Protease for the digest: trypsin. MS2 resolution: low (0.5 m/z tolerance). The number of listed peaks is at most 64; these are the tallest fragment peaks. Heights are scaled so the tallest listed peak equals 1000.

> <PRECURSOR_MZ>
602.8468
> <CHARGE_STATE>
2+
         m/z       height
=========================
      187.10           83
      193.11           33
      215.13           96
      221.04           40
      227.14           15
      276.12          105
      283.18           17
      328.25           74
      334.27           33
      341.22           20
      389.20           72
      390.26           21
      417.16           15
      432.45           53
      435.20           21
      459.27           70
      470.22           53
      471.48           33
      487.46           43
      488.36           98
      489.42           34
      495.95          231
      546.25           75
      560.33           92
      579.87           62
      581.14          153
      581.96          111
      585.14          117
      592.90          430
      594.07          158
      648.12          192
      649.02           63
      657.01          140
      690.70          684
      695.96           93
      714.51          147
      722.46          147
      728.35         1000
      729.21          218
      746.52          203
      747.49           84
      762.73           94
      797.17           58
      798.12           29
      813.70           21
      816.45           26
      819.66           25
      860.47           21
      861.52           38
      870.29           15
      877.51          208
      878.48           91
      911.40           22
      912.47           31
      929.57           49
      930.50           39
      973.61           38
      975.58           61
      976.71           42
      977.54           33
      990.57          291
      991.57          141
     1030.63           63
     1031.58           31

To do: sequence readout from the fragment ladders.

The precursor m/z of 602.8468 at charge 2+ translates to a neutral mass of 1203.679 Da.

Reading from the C-terminal end, the y series starts at water plus a proton (19.018):
y2 276.12: +257.10 = a gap that fits A + W, or C(+57.02) + P, or E + K/Q, or R + T (order open)
y3 389.20: +113.08 = L/I
y(n) 560.33: +171.13 = a gap that fits G + N (order open)
y(n) 746.52: +186.19 = W
y(n) 877.51: +130.99 = M
y(n) 990.57: +113.06 = L/I
Last y ion to whole peptide (MH+): 214.12 = a gap that fits D + V, or L/I + T (order open)

We read the b series from the N-terminus, starting from a proton (1.007):
b2 215.13: +214.12 = a gap that fits D + V, or L/I + T (order open)
b3 328.25: +113.12 = L/I
b4 459.27: +131.02 = M
b(n) 816.45: +357.18 = unidentified residues
b(n) 929.57: +113.12 = L/I
b(n) 1030.63: +101.06 = T
From the end of the b ladder to the whole peptide (MH+, less water): 156.05 = R

The steps fix (214.12 Da)LMW(171.13 Da)LTR, where a mass stands for residues that they leave open. L = Leu or Ile.

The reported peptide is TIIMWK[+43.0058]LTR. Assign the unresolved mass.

TI weighs 214.132, for the gap of 214.12.
K[+43.0058] weighs 171.101, for the gap of 171.13.
Calculated mass 1203.680 Da; observed 1203.679 Da.

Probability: 90%
Fragment ions: 276.12 is y2 +TR, 389.20 is y3 +L, 560.33 is y4 +K[+43.0058], 746.52 is y5 +W, 877.51 is y6 +M, 990.57 is y7 +I, 495.95 is y7²⁺, 215.13 is b2 +TI, 328.25 is b3 +I, 459.27 is b4 +M, 816.45 is b6 +WK[+43.0058], 929.57 is b7 +L, 1030.63 is b8 +T, 860.47 is y6-NH3, 973.61 is y7-NH3, 912.47 is b7-NH3, 187.10 is a2, 390.26 is y3 iso1, 747.49 is y5 iso1, 878.48 is y6 iso1, 991.57 is y7 iso1, 1031.58 is b8 iso1